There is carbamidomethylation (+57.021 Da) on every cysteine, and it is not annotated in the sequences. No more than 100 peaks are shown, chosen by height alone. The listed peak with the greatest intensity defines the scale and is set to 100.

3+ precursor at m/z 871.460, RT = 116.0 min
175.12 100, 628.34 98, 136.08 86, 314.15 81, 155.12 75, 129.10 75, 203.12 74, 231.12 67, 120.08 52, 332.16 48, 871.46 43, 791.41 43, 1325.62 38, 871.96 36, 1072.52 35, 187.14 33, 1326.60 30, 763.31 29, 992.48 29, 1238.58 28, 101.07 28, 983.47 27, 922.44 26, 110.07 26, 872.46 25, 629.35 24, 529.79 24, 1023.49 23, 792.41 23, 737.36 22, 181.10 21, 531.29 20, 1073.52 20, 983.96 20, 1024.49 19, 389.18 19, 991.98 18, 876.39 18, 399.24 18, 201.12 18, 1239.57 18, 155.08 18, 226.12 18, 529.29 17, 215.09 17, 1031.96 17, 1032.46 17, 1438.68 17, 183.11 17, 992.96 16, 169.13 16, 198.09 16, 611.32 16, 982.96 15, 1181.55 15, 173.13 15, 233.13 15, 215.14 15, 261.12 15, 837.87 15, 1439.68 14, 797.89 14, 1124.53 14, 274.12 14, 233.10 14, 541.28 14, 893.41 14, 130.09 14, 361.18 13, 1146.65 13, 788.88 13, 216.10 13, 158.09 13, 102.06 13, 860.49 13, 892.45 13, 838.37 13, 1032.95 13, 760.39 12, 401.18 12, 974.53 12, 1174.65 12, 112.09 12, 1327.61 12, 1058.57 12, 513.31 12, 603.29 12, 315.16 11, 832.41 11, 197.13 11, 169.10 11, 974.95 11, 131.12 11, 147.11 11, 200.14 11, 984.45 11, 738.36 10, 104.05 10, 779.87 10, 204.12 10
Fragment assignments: 104.05 immonium M, 112.09 immonium R-NH3, 136.08 immonium Y, 158.09 y1-NH3+, 175.12 y1+, 181.10 y3++, 198.09 int. GGT-H2O, 216.10 int. GGT, 361.18 y3+, 513.31 b4+, 529.29 b9-H2O++, 529.79 b9-NH3++, 531.29 y5+, 611.32 y6-NH3+, 628.34 y6+, 629.35 y6+ M+1, 760.39 y15-H2O++, 791.41 y7+, 792.41 y7+ M+1, 860.49 b7+, 871.46 precursor+++, 922.44 y8+, 974.53 b8+, 1023.49 y9+, 1024.49 y9+ M+1, 1058.57 b9-NH3+, 1124.53 y10+, 1146.65 a10+, 1174.65 b10+, 1181.55 y11+, 1238.58 y12+, 1239.57 y12+ M+1, 1325.62 y13+, 1438.68 y14+, 1439.68 y14+ M+1
Plausible peptides:
1) IRKDLYANTVLSGGTTMYPGIADR [90%]
Chemical formula: C114H186N32O36S
Theoretical neutral mass: 2611.3428 Da
Matched intensity: 38%
Neutral mass: 2611.358 Da
Order not shown by the fragments: I1-D4, L5-A7, T9-V10, G20-I21, A22-D23

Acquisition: Taxonomy: Homo sapiens. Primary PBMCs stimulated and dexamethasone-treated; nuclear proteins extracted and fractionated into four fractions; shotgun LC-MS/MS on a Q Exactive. The sample: material: peripheral blood mononuclear cells; treatment: inflammatory stimulation plus dexamethasone; extract: nuclear proteins; method: Q Exactive LC-MS/MS. Fragmentation by HCD.